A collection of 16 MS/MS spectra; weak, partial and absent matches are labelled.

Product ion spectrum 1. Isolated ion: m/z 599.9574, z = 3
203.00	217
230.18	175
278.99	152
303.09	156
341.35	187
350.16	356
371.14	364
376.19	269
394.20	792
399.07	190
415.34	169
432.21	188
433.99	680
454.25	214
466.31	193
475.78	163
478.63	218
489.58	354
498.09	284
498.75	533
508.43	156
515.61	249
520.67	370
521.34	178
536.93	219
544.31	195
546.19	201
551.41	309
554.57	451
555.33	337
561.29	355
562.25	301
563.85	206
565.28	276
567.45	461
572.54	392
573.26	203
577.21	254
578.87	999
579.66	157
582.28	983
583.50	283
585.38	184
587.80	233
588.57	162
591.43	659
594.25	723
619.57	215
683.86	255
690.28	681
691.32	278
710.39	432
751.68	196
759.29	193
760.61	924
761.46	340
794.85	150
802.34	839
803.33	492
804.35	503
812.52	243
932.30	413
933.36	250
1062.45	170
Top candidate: M[+15.9949]MTK[+229.1629]EELEEEQR (prob. 55%) or MM[+15.9949]TK[+229.1629]EELEEEQR (prob. 45%)
The site of the modification is ambiguous.
Precursor neutral mass: 1796.850 Da
Fragment matches, taking the likeliest candidate: b2 at 278.99 | y2 at 303.09 | y3 at 432.21 | b5 2+ at 433.99 | b6 2+ at 498.09 | b7 2+ at 554.57 | y4 at 561.29 | precursor-H2O 3+ at 594.25 | b8 2+ at 619.57 | b9 2+ at 683.86 | y5 at 690.28 | y5 iso1 at 691.32 | y10 2+ at 760.61 | b11 2+ at 812.52 | y7 at 932.30 | y7 iso1 at 933.36

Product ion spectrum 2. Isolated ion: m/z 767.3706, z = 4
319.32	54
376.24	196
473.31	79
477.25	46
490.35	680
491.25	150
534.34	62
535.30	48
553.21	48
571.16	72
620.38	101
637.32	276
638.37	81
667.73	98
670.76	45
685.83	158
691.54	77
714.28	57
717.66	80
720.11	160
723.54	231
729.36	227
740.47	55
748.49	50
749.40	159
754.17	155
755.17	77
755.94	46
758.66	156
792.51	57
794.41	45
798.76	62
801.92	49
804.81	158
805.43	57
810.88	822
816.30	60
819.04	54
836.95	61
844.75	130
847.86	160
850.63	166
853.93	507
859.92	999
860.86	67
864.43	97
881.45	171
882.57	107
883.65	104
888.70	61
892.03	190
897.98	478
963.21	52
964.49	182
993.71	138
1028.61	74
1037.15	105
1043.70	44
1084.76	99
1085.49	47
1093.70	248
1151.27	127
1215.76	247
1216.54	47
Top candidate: SQEEPK[+229.1629]DTFEHDPSESIDEFNK[+229.1629] (prob. 99%)
Chemical formula: C127[13C]8H202N30[15N]2O49 | Precursor neutral mass: 3065.453 Da
Fragment matches: y3 2+ at 319.32 | y1 at 376.24 | y2-NH3 at 473.31 | y2 at 490.35 | y2 iso1 at 491.25 | b5-H2O at 553.21 | b5 at 571.16 | y3-NH3 at 620.38 | y3 at 637.32 | y3 iso1 at 638.37 | y4-H2O at 748.49 | y4-NH3 at 749.40 | b19 3+ at 810.88 | b12 2+ at 836.95 | b20 3+ at 859.92 | y5-NH3 at 864.43 | y5 at 881.45 | y5 iso1 at 882.57 | y13 2+ at 888.70 | b21 3+ at 897.98 | b15 2+ at 993.71 | b16 2+ at 1037.15 | b7 at 1043.70 | b17-H2O 2+ at 1084.76 | b17 2+ at 1093.70 | b18 2+ at 1151.27 | b19 2+ at 1215.76

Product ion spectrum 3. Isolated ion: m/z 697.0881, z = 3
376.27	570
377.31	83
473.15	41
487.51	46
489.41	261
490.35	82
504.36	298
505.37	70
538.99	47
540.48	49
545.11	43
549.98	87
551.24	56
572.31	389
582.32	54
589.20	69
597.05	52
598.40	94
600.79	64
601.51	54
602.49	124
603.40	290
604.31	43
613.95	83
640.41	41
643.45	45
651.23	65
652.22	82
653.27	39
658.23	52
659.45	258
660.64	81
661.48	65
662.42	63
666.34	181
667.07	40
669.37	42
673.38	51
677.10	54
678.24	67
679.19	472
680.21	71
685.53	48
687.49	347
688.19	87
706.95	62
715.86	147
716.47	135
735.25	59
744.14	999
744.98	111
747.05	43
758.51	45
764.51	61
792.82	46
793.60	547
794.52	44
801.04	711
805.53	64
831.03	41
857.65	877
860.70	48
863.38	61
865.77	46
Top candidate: K[+229.1629]LWDISEVMVGLLK[+229.1629] (prob. 85%) or [+229.1629]-KLWDISEVMVGLLK[+229.1629] (prob. 10%)
The site of the modification is ambiguous.
Chemical formula: C92[13C]8H167N19[15N]2O24S | Precursor neutral mass: 2088.242 Da
Fragment matches, taking the likeliest candidate: y1 at 376.27 | y1 iso1 at 377.31 | y2 at 489.41 | y2 iso1 at 490.35 | y3 at 602.49 | y4 or y10 2+ at 659.45 | b9 2+ at 666.34 | b10 2+ at 715.86 | b11 2+ at 744.14 | y5 at 758.51 | b12 2+ at 801.04 | b13 2+ at 857.65

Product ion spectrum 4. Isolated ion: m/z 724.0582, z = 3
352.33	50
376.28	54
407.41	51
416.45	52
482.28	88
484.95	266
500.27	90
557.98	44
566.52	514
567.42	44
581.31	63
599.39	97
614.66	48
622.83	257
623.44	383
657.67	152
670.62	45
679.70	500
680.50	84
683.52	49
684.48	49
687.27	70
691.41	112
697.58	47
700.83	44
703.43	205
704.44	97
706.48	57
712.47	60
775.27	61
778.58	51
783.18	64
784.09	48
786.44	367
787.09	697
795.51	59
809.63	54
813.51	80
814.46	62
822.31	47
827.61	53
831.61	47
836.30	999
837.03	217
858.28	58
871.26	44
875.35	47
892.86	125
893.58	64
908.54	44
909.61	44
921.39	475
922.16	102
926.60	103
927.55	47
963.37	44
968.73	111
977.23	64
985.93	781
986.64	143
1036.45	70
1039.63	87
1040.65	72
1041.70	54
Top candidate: VTEGLVDVILYHQPDDK[+229.1629] (prob. 99%)
Chemical formula: C95[13C]4H157N22[15N]O31 | Precursor neutral mass: 2169.153 Da
Fragment matches: y1 at 376.28 | b5-H2O at 482.28 | y6 2+ at 484.95 | b5 at 500.27 | y7 2+ at 566.52 | b6 at 599.39 | y8 2+ at 622.83 | y15 3+ at 657.67 | y9 2+ at 679.70 | y16 3+ at 691.41 | y4 at 703.43 | y4 iso1 at 704.44 | y11 2+ at 786.44 | b8-H2O at 795.51 | b8 at 813.51 | y12 2+ at 836.30 | y13 2+ at 892.86 | b9-H2O at 908.54 | y14 2+ at 921.39 | b9 at 926.60 | b9 iso1 at 927.55 | y6 at 968.73 | y15 2+ at 985.93 | b10 at 1039.63 | b10 iso1 at 1040.65

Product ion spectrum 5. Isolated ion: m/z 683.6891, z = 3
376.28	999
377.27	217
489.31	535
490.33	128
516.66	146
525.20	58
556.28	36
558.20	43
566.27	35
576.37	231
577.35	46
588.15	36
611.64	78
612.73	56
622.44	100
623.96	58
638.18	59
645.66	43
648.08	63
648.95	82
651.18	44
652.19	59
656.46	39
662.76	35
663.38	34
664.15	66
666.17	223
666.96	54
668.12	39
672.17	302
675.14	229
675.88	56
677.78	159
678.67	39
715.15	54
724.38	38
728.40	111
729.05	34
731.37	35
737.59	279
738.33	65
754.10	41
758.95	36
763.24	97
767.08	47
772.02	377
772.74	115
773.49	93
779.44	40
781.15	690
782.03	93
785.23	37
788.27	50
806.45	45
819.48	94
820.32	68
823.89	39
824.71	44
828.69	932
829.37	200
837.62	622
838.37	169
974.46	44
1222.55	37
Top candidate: SRLEVAEAEEEETSIK[+229.1629] (prob. 99%)
Chemical formula: C83[13C]4H146N21[15N]O34 | Precursor neutral mass: 2048.045 Da
Fragment matches: y1 at 376.28 | y1 iso1 at 377.27 | y2 at 489.31 | y2 iso1 at 490.33 | y3 at 576.37 | y3 iso1 at 577.35 | b11 2+ at 622.44 | b6 at 656.46 | b13-H2O 2+ at 728.40 | b13 2+ at 737.59 | b14-H2O 2+ at 772.02 | y12-H2O 2+ at 773.49 | b14 2+ at 781.15 | y5 at 806.45 | b15 2+ at 837.62

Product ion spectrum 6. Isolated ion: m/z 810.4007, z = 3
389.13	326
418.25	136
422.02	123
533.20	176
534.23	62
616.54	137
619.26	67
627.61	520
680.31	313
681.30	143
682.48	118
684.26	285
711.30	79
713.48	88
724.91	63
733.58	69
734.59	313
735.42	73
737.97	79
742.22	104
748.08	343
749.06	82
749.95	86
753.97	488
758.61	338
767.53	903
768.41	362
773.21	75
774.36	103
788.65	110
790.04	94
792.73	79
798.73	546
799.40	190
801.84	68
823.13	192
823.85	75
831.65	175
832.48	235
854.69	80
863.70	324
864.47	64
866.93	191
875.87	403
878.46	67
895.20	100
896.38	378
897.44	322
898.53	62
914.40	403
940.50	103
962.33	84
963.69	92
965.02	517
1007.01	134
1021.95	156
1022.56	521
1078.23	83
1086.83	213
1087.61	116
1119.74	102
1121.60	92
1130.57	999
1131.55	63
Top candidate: GLSEDTTEETLK[+229.1629]ESFDGSVR (prob. 99%)
Chemical formula: C99[13C]4H166N25[15N]O41 | Precursor neutral mass: 2428.180 Da
Fragment matches: y4 at 418.25 | y5 at 533.20 | y5 iso1 at 534.23 | y9 2+ at 627.61 | y6 at 680.31 | y6 iso1 at 681.30 | y10 2+ at 684.26 | y17 3+ at 724.91 | y11 2+ at 734.59 | y18 3+ at 753.97 | b12-H2O 2+ at 758.61 | b12 2+ or y7 at 767.53 | y12-H2O 2+ at 790.04 | y12 2+ at 798.73 | b13-H2O 2+ at 823.13 | y13 2+ at 863.70 | b14 2+ at 875.87 | y8-H2O at 878.46 | y8 at 896.38 | y14 2+ at 914.40 | b9 at 962.33 | y16 2+ at 1021.95 | y17 2+ at 1086.83

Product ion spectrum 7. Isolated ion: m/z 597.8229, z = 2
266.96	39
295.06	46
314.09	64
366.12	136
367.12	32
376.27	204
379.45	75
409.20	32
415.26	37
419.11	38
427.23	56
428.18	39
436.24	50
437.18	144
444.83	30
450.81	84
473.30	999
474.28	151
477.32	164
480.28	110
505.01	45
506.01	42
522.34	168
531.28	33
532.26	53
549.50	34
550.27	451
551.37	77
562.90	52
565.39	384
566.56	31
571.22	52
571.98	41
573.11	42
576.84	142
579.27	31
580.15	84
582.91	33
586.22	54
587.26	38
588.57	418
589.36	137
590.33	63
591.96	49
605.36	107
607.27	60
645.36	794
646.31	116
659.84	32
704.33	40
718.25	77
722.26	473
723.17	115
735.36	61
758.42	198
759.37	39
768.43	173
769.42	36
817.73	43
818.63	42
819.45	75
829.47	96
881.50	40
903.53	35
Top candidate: MYAALGDPK[+229.1629] (prob. 99%)
Chemical formula: C51[13C]4H88N11[15N]O15S | Precursor neutral mass: 1193.631 Da
Fragment matches: b2 at 295.06 | b3 at 366.12 | b3 iso1 at 367.12 | y1 at 376.27 | a4 at 409.20 | y6 2+ at 415.26 | b4-H2O at 419.11 | b4 at 437.18 | y7 2+ at 450.81 | y2 at 473.30 | y2 iso1 at 474.28 | b5 at 550.27 | b5 iso1 at 551.37 | a6 at 579.27 | precursor-H2O 2+ at 588.57 | b6 at 607.27 | y4 at 645.36 | y4 iso1 at 646.31 | b7-H2O at 704.33 | b7 at 722.26 | b7 iso1 at 723.17 | y5 at 758.42 | y5 iso1 at 759.37 | b8 at 819.45 | y6 at 829.47

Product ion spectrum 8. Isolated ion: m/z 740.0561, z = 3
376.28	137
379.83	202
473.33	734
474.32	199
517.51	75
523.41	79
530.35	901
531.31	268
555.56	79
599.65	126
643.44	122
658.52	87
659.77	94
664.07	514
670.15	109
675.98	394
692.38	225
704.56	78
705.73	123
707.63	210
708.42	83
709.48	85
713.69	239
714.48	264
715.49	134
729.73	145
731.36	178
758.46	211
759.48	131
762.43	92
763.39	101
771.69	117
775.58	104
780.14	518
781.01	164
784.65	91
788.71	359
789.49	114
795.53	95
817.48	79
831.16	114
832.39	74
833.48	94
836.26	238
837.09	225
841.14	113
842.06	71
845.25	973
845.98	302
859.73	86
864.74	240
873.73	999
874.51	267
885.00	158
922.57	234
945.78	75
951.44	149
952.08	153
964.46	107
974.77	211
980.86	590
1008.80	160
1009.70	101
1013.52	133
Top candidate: YQVFFFGTHETAFLGPK[+229.1629] (prob. 98%)
Chemical formula: C106[13C]4H153N22[15N]O26 | Precursor neutral mass: 2217.146 Da
Fragment matches: y1 at 376.28 | y2 at 473.33 | y2 iso1 at 474.32 | y3 at 530.35 | y3 iso1 at 531.31 | y4 at 643.44 | b13 2+ at 788.71 | y13 2+ at 841.14 | b14 2+ at 845.25 | b15 2+ at 873.73

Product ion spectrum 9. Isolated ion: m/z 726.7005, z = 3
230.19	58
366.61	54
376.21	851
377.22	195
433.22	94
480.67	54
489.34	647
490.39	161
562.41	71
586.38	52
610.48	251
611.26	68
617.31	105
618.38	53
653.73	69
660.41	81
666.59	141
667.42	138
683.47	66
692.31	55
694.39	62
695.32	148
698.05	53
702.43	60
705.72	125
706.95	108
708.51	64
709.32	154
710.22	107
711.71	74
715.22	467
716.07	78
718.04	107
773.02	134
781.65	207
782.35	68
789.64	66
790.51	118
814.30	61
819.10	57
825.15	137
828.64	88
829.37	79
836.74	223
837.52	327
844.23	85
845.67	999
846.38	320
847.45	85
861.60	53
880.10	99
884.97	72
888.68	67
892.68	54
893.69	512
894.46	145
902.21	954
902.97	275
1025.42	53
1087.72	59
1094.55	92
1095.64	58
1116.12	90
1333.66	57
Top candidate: M[+15.9949]ALNHPYFNDLDNQIK[+229.1629] (prob. 70%)
Precursor neutral mass: 2177.080 Da
Fragment matches: y1 at 376.21 | y1 iso1 at 377.22 | y2 at 489.34 | y2 iso1 at 490.39 | b10 2+ at 610.48 | y3 at 617.31 | y3 iso1 at 618.38 | b11 2+ at 666.59 | b12-H2O 2+ at 715.22 | b13 2+ at 781.65 | y5-NH3 at 829.37 | b14-H2O 2+ or b14-NH3 2+ at 836.74 | b14 2+ at 845.67 | y5 at 846.38 | y5 iso1 at 847.45 | b15 2+ at 902.21

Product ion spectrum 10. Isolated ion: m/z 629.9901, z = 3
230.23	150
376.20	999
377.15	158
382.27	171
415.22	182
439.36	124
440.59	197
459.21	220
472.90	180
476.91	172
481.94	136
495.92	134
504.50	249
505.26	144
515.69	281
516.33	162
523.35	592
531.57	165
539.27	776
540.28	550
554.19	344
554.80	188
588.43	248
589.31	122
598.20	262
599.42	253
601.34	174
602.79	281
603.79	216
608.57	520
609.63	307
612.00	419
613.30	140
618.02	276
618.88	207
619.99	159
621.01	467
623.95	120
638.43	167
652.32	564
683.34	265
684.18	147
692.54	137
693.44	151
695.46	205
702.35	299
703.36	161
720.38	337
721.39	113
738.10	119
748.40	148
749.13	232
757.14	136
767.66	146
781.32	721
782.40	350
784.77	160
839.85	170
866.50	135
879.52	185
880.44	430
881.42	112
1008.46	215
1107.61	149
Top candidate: YDGK[+229.1629]WEVEEM[+15.9949]K[+229.1629] (prob. 99%)
Chemical formula: C79[13C]8H132N16[15N]2O26S | Precursor neutral mass: 1886.948 Da
Fragment matches: y1 at 376.20 | y1 iso1 at 377.15 | y5 2+ or b5 2+ at 440.59 | y2 at 523.35 | b7 2+ at 554.19 | y7 2+ at 598.20 | y3 at 652.32 | b9 2+ at 683.34 | b4 at 693.44 | b10 2+ at 757.14 | y4 at 781.32 | y4 iso1 at 782.40 | b5 at 879.52 | y5 at 880.44 | y5 iso1 at 881.42 | b6 at 1008.46 | b7 at 1107.61

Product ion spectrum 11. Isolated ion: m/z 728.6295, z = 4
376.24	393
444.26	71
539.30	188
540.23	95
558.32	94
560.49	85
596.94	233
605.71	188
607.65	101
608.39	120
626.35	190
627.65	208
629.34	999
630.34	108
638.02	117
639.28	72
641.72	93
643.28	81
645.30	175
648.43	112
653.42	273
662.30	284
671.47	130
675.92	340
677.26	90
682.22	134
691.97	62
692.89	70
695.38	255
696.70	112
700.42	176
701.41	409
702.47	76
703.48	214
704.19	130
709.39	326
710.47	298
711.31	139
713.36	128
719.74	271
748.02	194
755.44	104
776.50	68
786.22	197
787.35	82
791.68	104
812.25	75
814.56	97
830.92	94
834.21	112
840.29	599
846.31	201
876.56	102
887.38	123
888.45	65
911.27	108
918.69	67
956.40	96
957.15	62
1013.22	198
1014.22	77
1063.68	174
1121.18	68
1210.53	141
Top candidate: K[+229.1629]ITVPGNFQGHSGAQC[+57.0215]ITC[+57.0215]SYK[+229.1629] (prob. 90%) or [+229.1629]-KITVPGNFQGHSGAQC[+57.0215]ITC[+57.0215]SYK[+229.1629] (prob. 10%)
The site of the modification is ambiguous.
Chemical formula: C121[13C]8H205N33[15N]2O37S2 | Precursor neutral mass: 2910.489 Da
Fragment matches, taking the likeliest candidate: y1 at 376.24 | y5 2+ at 444.26 | y2 at 539.30 | y3 at 626.35 | b4-H2O at 653.42 | b4 at 671.47 | b17 3+ at 675.92 | y20 3+ at 814.56 | y13-H2O 2+ or b21-H2O 3+ at 840.29 | b15 2+ at 876.56 | y5 at 887.38 | y5 iso1 at 888.45 | b16 2+ at 956.40 | b17 2+ at 1013.22 | b18 2+ or y17-H2O 2+ at 1063.68 | y18 2+ at 1121.18

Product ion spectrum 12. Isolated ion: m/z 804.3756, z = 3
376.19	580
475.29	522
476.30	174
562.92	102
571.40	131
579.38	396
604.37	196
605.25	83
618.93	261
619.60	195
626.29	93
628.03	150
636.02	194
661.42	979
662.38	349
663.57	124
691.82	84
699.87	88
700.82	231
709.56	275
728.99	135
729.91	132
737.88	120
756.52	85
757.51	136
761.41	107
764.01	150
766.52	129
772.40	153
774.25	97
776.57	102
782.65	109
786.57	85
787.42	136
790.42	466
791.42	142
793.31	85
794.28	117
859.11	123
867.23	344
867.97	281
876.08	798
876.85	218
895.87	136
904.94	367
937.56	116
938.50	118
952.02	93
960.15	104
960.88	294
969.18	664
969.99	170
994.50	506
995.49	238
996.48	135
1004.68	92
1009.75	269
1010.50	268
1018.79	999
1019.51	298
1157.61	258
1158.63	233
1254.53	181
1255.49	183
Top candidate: GNHETDNMNQIYGFEGEVK[+229.1629] (prob. 99%)
Chemical formula: C100[13C]4H156N27[15N]O36S | Precursor neutral mass: 2410.105 Da
Fragment matches: y1 at 376.19 | y2 at 475.29 | y2 iso1 at 476.30 | b10 2+ at 571.40 | y8 2+ at 579.38 | y3 at 604.37 | y3 iso1 at 605.25 | b11 2+ at 628.03 | y9 2+ at 636.02 | y4 at 661.42 | y4 iso1 at 662.38 | y10 2+ at 699.87 | b12 2+ at 709.56 | b13 2+ at 737.88 | y5-H2O at 772.40 | y5 at 790.42 | y5 iso1 at 791.42 | b15 2+ at 876.08 | y6 at 937.56 | b17 2+ at 969.18 | y7 at 994.50 | y7 iso1 at 995.49 | b18 2+ at 1018.79 | y8 at 1157.61 | y8 iso1 at 1158.63 | b11 at 1254.53

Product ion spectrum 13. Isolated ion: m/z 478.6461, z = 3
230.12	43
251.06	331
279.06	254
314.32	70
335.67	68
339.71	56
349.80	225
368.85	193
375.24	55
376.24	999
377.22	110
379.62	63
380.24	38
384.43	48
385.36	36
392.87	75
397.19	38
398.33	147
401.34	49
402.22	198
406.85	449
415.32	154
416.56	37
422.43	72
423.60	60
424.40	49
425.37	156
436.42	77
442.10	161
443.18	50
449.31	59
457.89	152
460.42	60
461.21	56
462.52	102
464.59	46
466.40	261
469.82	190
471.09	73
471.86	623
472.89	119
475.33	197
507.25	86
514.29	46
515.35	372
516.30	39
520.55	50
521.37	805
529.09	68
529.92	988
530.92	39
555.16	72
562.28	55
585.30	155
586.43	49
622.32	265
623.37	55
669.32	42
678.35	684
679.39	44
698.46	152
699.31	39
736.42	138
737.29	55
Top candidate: K[+229.1629]GVAINFVK[+229.1629] (prob. 90%)
Chemical formula: C62[13C]8H118N14[15N]2O15 | Precursor neutral mass: 1432.916 Da
Fragment matches: b5 2+ at 349.80 | y4 2+ at 368.85 | y1 at 376.24 | y1 iso1 at 377.22 | b6 2+ at 406.85 | b2 at 415.32 | y5 2+ at 425.37 | y2 at 475.33 | b3 at 514.29 | b8 2+ at 529.92 | b4 at 585.30 | b4 iso1 at 586.43 | y3 at 622.32 | y3 iso1 at 623.37 | b5 at 698.46 | b5 iso1 at 699.31 | y4 at 736.42 | y4 iso1 at 737.29

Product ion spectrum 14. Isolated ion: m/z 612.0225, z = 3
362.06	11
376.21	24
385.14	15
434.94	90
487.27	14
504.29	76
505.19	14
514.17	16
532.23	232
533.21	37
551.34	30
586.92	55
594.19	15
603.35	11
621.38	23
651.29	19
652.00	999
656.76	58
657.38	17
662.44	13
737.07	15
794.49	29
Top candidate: VFDGIPPPYDK[+229.1629]K[+229.1629] (prob. 90%)
Chemical formula: C82[13C]8H138N16[15N]2O22 | Precursor neutral mass: 1833.046 Da
Fragment matches: y1 at 376.21 | y7 3+ at 434.94 | a5 at 504.29 | b5 at 532.23 | b5 iso1 at 533.21 | b10 2+ at 551.34 | y7 2+ at 652.00 | y10 2+ at 794.49

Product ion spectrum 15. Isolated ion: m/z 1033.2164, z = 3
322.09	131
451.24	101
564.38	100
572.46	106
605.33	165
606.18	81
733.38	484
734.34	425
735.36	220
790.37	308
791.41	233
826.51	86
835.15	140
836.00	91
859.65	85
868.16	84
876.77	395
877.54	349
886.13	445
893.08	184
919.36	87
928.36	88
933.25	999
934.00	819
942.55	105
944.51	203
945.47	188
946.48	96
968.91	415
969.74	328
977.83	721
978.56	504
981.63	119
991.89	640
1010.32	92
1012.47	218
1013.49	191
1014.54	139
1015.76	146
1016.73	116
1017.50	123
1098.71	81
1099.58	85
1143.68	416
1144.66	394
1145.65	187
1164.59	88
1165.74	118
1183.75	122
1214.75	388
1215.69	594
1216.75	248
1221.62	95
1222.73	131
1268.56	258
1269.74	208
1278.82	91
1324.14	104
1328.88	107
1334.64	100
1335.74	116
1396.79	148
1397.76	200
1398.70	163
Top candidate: [+229.1629]-GGGGFGAGPGPGGLQ[+0.9840]SGQTIALPAQGLIEFR (prob. 45%) or [+229.1629]-GGGGFGAGPGPGGLQSGQ[+0.9840]TIALPAQGLIEFR (prob. 30%)
The site of the modification is ambiguous.
Precursor neutral mass: 3096.627 Da
Fragment matches, taking the likeliest candidate: y2 at 322.09 | y3 at 451.24 | y4 at 564.38 | y10 2+ at 572.46 | b5 at 605.33 | b5 iso1 at 606.18 | b7 at 733.38 | b8 at 790.37 | b18-H2O 2+ at 826.51 | b19 2+ at 886.13 | b20 2+ at 942.55 | b10 at 944.51 | b21-H2O 2+ at 968.91 | b21 2+ at 977.83 | b12 at 1098.71 | y10 at 1143.68 | y11 at 1214.75 | b14 at 1268.56 | b14 iso1 at 1269.74 | b28 2+ at 1324.14 | b15 at 1397.76 | b15 iso1 at 1398.70

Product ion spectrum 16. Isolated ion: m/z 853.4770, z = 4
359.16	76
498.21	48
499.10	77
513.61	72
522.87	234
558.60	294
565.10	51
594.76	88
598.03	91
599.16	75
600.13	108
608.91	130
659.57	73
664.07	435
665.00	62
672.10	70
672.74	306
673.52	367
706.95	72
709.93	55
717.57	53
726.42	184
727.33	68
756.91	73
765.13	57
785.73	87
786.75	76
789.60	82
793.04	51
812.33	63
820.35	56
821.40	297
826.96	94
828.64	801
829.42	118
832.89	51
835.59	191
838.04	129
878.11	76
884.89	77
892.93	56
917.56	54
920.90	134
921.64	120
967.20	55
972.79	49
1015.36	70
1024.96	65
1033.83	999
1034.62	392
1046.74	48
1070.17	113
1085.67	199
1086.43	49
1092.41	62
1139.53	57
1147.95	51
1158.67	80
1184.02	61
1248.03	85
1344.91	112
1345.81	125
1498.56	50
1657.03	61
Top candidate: [+229.1629]-K[+229.1629]EVTQATQPEAIPQGTNITEEK[+229.1629]PGR at M+1 (prob. 65%) or [+229.1629]-K[+229.1629]EVTQATQPEAIPQGTN[+0.9840]ITEEK[+229.1629]PGR (prob. 15%) or [+229.1629]-K[+229.1629]EVTQATQPEAIPQ[+0.9840]GTNITEEK[+229.1629]PGR (prob. 5%)
Precursor neutral mass: 3409.879 Da (M+1 peak)
Fragment matches, taking the likeliest candidate: b5 2+ at 522.87 | b6 2+ at 558.60 | b7 2+ at 608.91 | b8-H2O 2+ at 664.07 | b8 2+ at 672.74 | y20 3+ at 789.60 | b11 2+ at 821.40 | y13 2+ at 828.64 | b12 2+ at 878.11 | y14 2+ at 884.89 | b13-H2O 2+ at 917.56 | y15 2+ at 920.90 | y17 2+ at 1033.83 | y8 at 1158.67 | y21 2+ at 1248.03 | b8 at 1344.91

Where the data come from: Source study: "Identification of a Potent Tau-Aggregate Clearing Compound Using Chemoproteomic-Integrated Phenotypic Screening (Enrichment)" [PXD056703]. This one is from Homo sapiens. Experimental condition: strain: SH-SY5Y; material: cell lysate; extract: streptavidin enrichment of probe-labelled proteins. Peptides were generated by digestion with trypsin. Recorded with CID fragmentation (instrument: Orbitrap Fusion Lumos). The fragment scans are low resolution (about ±0.5 m/z).